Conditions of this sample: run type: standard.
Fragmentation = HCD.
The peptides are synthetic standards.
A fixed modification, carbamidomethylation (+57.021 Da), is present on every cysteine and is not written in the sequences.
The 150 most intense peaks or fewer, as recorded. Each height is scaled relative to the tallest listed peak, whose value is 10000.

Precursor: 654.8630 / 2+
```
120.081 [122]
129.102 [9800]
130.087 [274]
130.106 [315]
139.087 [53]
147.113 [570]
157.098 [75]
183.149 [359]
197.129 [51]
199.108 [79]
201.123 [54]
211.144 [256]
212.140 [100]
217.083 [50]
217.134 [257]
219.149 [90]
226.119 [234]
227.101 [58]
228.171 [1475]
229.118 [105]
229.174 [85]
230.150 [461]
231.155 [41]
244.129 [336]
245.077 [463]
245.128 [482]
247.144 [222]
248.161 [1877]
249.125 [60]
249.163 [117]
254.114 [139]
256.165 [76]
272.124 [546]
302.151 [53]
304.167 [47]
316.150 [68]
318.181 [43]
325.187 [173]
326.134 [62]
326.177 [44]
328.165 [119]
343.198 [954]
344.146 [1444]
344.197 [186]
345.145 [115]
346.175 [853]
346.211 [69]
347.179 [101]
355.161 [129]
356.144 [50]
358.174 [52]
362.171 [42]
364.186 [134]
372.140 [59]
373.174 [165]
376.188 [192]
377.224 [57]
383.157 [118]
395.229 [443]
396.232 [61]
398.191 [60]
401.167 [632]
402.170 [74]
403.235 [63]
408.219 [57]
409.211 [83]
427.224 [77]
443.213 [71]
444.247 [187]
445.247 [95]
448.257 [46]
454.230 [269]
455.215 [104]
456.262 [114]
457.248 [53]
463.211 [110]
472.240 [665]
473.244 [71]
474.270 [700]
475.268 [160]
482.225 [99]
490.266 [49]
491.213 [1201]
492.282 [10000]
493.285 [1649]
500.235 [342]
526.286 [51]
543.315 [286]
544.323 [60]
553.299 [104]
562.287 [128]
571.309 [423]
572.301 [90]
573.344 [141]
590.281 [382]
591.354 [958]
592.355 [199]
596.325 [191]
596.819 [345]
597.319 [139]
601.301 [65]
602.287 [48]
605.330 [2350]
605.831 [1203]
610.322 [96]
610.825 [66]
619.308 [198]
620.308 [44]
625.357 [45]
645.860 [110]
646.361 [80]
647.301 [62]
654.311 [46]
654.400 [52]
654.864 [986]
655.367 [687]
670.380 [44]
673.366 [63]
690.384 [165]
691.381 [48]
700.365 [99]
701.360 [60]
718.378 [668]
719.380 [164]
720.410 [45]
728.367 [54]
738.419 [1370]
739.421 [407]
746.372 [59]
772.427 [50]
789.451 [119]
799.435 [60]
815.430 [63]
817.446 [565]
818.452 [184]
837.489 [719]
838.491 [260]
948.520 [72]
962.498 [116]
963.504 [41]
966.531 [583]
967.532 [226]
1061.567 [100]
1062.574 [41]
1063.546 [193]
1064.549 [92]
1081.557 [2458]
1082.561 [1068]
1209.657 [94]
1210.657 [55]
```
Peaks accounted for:
y1 147.113
y2 248.161
y3 395.229
y4 492.282
y5 591.354
y6 738.419
y7 837.489
y8 966.531
y9 1081.557
y10 1209.657
y10^2 605.330
b2 228.171
b3 343.198
b4 472.240
b5 571.309
b6 718.378
b7 817.446
b9 1061.567
y1-H2O 129.102
y1-NH3 130.087
y2-H2O 230.150
y4-H2O 474.270
y5-H2O 573.344
y6-H2O 720.410
y8-H2O 948.520
y9-H2O 1063.546
y10-H2O^2 596.325
y10-NH3^2 596.819
b2-NH3 211.144
b3-H2O 325.187
b4-H2O 454.230
b4-NH3 455.215
b5-H2O 553.299
b6-H2O 700.365
b7-H2O 799.435
a4 444.247
a5 543.315
a6 690.384
a7 789.451
prec-H2O^2 645.860
prec^2 654.864
internal VP 197.129
internal EV-CO 201.123
internal DE-CO 217.083
internal PF-CO 217.134
internal VF-CO 219.149
internal EV 229.118
internal KD 244.129
internal DE 245.077
internal PF 245.128
internal VF 247.144
internal FT 249.125
internal DEV-H2O 326.134
internal PFT-H2O 328.165
internal DEV 344.146
internal FVP 344.197
internal PFT 346.175
internal VFV 346.211
internal KDE-H2O 355.161
internal EVF-H2O 358.174
internal KDE 373.174
internal EVF 376.188
internal VPFT 445.247
internal DEVF 491.213
Imm-F 120.081
y1-H2O isotope 130.106
b2 isotope 229.174
y2-H2O isotope 231.155
y2 isotope 249.163
internal PFT isotope 347.179
y3 isotope 396.232
b4 isotope 473.244
y4 isotope 493.285
a5 isotope 544.323
y5 isotope 592.355
y10-NH3^2 isotope 597.319
y10^2 isotope 605.831
prec-H2O^2 isotope 646.361
prec^2 isotope 655.367
a6 isotope 691.381
b6 isotope 719.380
y6 isotope 739.421
b7 isotope 818.452
y7 isotope 838.491
y8 isotope 967.532
b9 isotope 1062.574
y9-H2O isotope 1064.549
y9 isotope 1082.561
y10 isotope 1210.657
Peptide call: VKDEVFVPFTK
P(correct): 99%
Elemental formula: C63H97N13O17
Calculated monoisotopic mass: 1307.7125 Da
Mass error: -0.8 ppm
Order taken from the database: none